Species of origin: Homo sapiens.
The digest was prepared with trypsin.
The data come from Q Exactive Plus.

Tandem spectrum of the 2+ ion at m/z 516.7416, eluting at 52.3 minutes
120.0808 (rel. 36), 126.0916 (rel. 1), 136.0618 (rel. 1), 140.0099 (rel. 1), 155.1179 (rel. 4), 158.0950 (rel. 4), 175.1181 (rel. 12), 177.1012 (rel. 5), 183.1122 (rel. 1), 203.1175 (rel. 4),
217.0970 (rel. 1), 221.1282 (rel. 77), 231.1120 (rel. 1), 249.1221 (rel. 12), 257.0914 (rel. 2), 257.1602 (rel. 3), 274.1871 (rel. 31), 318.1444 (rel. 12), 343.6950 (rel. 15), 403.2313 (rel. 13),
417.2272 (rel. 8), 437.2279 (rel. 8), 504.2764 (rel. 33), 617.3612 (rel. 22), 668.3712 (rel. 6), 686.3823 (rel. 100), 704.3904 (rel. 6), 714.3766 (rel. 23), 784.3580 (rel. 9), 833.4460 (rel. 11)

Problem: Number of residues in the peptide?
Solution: The peptide has 8 residues.

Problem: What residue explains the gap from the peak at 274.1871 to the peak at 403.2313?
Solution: It works out to 129.0442, which fits glutamate (E) (residue mass 129.0426).

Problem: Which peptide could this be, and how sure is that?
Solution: TFS(+79.97)LTEVR
How sure: confident

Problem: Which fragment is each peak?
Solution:
mz,ion
120.0808,imm. F
158.0950,y1-NH3
175.1181,y1
221.1282,a2
231.1120,b2-H2O
249.1221,b2
257.1602,y2-NH3
274.1871,y2
318.1444,b3-H3PO4
343.6950,y6-H3PO4^2
403.2313,y3
417.2272,y7-H3PO4^2
504.2764,y4
617.3612,y5
686.3823,y6-H3PO4
784.3580,y6
833.4460,y7-H3PO4